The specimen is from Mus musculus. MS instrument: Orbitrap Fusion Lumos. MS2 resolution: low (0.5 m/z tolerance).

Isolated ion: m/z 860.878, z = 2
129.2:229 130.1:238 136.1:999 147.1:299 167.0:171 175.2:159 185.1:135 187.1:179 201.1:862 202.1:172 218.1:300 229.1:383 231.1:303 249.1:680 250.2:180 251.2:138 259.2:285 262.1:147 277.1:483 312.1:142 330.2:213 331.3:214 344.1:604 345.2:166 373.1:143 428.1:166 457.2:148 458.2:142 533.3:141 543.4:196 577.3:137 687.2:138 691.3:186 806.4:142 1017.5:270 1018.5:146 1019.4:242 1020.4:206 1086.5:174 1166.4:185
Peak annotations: 147.1 y1 | 218.1 y2 | 331.3 y3 | 533.3 y5 | 691.3 y7 | 806.4 y8 | 1017.5 y10 | 277.1 b2 | 129.2 y1-H2O | 130.1 y1-NH3 | 201.1 y2-NH3 | 1086.5 y11-H3PO4 | 1166.4 y11-H2O | 259.2 b2-H2O | 687.2 b5-NH3 | 1019.4 b9-H3PO4 | 249.1 a2 | 1018.5 y10 isotope
Peptide call: EFLFS[+79.9663]PNDSASDIAK - 99%
Modified residues: phosphorylation on S5
Calculated mass: 1719.7393 Da
Share of listed intensity explained: 50%
Bond coverage: 8 of 14
Species: Mus musculus
Residues the ladder does not order: E1-F2, L3-S5, P6-N7, S9-A10, S11-D12